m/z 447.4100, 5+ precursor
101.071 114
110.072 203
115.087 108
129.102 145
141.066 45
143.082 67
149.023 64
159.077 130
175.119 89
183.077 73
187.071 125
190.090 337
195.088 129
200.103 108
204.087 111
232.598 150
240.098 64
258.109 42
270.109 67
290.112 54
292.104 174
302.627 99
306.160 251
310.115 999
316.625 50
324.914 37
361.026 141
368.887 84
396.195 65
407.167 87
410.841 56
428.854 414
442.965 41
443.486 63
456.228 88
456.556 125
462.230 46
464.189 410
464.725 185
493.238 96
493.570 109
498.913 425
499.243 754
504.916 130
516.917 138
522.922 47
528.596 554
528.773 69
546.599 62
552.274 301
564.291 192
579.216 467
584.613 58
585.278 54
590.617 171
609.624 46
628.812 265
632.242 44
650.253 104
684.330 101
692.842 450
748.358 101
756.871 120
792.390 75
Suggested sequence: HGDPGDAAQQEAKHREAEMR
Probability: 0.99
Modified residues: none | Calculated mass: 2232.0090 Da | From protein: Programmed cell death protein 5 (PDCD5, O14737) | Residues: 21-40 | Organism: Homo sapiens | Neutral mass: 2232.014 Da | Residues the ladder does not order: H1-G2, R15-E18
Fragment ions:
m/z 101.071: immonium Q
m/z 110.072: immonium H
m/z 115.087: int. AA-CO
m/z 143.082: int. AA
m/z 159.077: int. DA-CO
m/z 175.119: y1
m/z 187.071: int. DA
m/z 195.088: b2
m/z 200.103: int. AQ
m/z 204.087: b4 2+
m/z 232.598: b5 2+
m/z 240.098: int. QE-H2O
m/z 258.109: int. QE
m/z 270.109: int. GDP
m/z 290.112: b6 2+
m/z 292.104: b3-H2O
m/z 306.160: y2
m/z 310.115: b3
m/z 316.625: b7-H2O 2+
m/z 396.195: y6 2+
m/z 407.167: b4
m/z 462.230: y11 3+
m/z 464.189: b5
m/z 464.725: y7 2+
m/z 504.916: y12 3+
m/z 528.596: y13 3+
m/z 528.773: y8 2+
m/z 552.274: y14 3+
m/z 564.291: y9 2+
m/z 579.216: b6
m/z 590.617: y15 3+
m/z 609.624: y16 3+
m/z 628.812: y10 2+
m/z 632.242: b7-H2O
m/z 650.253: b7
m/z 684.330: y11-NH3 2+
m/z 692.842: y11 2+
m/z 748.358: y12-NH3 2+
m/z 756.871: y12 2+
m/z 792.390: y13 2+

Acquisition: The biological source of the sample is Homo sapiens. The sample: strain: K562; material: cytoplasmic fraction; extract: total protein; method: nanoLC-MS/MS Q Exactive Plus, data-dependent. The digest was prepared with trypsin. Tandem mass spectra were obtained by HCD.